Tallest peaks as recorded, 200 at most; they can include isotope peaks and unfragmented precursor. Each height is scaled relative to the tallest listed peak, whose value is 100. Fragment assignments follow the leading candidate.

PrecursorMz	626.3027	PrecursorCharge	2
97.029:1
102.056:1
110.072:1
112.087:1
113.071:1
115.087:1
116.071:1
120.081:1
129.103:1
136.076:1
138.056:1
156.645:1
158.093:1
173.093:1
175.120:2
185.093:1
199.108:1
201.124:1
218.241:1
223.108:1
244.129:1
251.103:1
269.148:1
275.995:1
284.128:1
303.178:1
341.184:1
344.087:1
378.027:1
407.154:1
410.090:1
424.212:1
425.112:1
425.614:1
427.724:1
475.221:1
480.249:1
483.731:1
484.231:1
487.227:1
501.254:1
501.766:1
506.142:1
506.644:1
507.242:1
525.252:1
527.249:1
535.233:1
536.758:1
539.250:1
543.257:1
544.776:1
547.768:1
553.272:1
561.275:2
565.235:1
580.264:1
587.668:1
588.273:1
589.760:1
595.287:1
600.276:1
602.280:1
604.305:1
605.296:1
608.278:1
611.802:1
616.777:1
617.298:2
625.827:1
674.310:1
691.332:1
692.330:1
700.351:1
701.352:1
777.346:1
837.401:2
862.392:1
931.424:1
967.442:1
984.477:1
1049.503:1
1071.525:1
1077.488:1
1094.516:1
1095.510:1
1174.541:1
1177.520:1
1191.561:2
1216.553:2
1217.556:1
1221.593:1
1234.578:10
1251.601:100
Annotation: y1 = 175.120, y2 = 303.178, y5 = 561.275, y7²⁺ = 427.724, y8²⁺ = 501.254, y9²⁺ = 544.776, b2 = 251.103, b4 = 535.233, b5 = 691.332, b7 = 862.392, b8²⁺ = 475.221, b9 = 1077.488, b9²⁺ = 539.250, y1-NH3 = 158.093, y4-NH3 = 487.227, y5-H2O = 543.257, y6-NH3 = 700.351, y7-NH3 = 837.401, y8-NH3 = 984.477, y9-NH3 = 1071.525, b5-NH3 = 674.310, b8-H2O = 931.424, a2 = 223.108, precursor-H2O²⁺ = 617.298, precursor = 1251.601, Imm-H = 110.072, Imm-R-NH3 = 112.087, Imm-F = 120.081, Imm-Y = 136.076, b5 iso1 = 692.330, y6-NH3 iso1 = 701.352
Peptide: YSFHRGNSQR (60%)

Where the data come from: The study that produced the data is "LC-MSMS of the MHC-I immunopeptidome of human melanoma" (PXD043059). The material is from Homo sapiens. Recorded for this sample: extract: MHC class I immunoprecipitated peptides. These are peptides measured without any protease digest. MS/MS acquired on orbitrap.